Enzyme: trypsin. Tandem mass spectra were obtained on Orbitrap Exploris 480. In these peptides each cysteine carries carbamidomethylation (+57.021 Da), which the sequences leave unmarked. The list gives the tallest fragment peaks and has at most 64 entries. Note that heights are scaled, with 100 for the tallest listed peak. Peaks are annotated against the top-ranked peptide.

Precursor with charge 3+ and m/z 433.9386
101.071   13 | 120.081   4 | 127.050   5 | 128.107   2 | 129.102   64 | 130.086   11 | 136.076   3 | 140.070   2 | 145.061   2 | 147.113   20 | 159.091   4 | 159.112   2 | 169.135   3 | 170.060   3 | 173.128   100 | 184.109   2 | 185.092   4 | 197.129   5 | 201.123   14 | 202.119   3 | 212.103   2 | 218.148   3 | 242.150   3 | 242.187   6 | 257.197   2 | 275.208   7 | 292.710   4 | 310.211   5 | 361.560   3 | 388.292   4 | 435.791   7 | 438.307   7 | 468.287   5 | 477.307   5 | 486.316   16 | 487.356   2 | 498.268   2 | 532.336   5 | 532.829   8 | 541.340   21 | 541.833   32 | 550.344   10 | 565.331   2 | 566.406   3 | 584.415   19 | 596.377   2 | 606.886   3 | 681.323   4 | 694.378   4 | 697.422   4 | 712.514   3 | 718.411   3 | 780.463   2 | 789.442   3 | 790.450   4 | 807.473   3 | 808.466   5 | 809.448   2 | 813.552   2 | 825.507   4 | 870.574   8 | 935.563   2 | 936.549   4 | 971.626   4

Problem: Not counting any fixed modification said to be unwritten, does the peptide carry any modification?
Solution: The answer is no.

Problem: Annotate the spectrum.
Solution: 173.128 = a2; 129.102 = y1-18; 541.833 = y10-17^2+; 541.340 = y10-18^2+; 147.113 = y1; 584.415 = y5; 486.316 = y9^2+; 201.123 = b2; 101.071 = Q immonium; 130.086 = y1-17; 550.344 = y10^2+; 870.574 = y8; 275.208 = y2; 435.791 = y8^2+; 438.307 = int(KPVL); 242.187 = int(LK); 310.211 = int(PVL); 477.307 = y9-18^2+; 197.129 = int(PV); 292.710 = y5^2+; 971.626 = y9; 388.292 = y3; 712.514 = y6; 606.886 = y11^2+; 242.150 = int(LQ); 169.135 = int(PV-28); 257.197 = y2-18; 487.356 = y4; 813.552 = y7

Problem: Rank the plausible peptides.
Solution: SLQTGTKPVLKK
Posterior probability: 99%
Competing matches: none

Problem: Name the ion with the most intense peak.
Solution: The peak at m/z 173.128 belongs to a2, i.e. the first 2 residues (SL), charge 1+, minus CO.

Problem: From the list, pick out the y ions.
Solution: y1, y2, y3, y4, y5, y6, y7, y8, y9, y10 and y11.

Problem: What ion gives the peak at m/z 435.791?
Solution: The ion y8^2+ gives the peak at m/z 435.791; it corresponds to the last 8 residues (GTKPVLKK), charge 2+.

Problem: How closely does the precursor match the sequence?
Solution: Calc. m/z 433.9380, error +1.4 ppm.